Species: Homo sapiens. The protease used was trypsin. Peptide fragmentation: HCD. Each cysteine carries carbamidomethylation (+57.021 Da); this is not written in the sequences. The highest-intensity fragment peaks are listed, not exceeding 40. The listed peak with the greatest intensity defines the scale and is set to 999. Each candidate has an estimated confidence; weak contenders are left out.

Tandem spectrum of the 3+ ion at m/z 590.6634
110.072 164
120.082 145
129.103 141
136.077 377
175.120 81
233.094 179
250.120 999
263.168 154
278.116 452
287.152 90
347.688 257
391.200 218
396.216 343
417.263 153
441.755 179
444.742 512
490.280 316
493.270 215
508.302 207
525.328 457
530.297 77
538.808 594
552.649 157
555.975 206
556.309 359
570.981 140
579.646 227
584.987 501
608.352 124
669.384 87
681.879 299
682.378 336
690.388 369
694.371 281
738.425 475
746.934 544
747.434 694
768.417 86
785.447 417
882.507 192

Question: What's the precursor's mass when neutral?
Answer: Taking the proton mass 1.00728 off the m/z and then multiplying by 3 gives 1768.968 Da.

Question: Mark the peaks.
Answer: F immonium (120.082), Y immonium (136.077), y1 (175.120), a2 (250.120), y4²⁺ (263.168), b2 (278.116), b5²⁺ (347.688), b3 (391.200), b6²⁺ (396.216), int. LFR (417.263), y7²⁺ (441.755), b7²⁺ (444.742), y8²⁺ (490.280), b8²⁺ (493.270), y4-NH3 (508.302), y4 (525.328), y9-NH3²⁺ (530.297), y9²⁺ (538.808), y13³⁺ (552.649), parent-NH3³⁺ (584.987), y11-NH3²⁺ (681.879), y11-NH3²⁺ iso1 (682.378), y11²⁺ (690.388), b5 (694.371), y12-NH3²⁺ (738.425), y12²⁺ (746.934), y12²⁺ iso1 (747.434), y6-NH3 (768.417), y6 (785.447), y7 (882.507)

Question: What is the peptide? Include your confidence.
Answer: NYLFRPPPPYPRPR (near certain, 99%)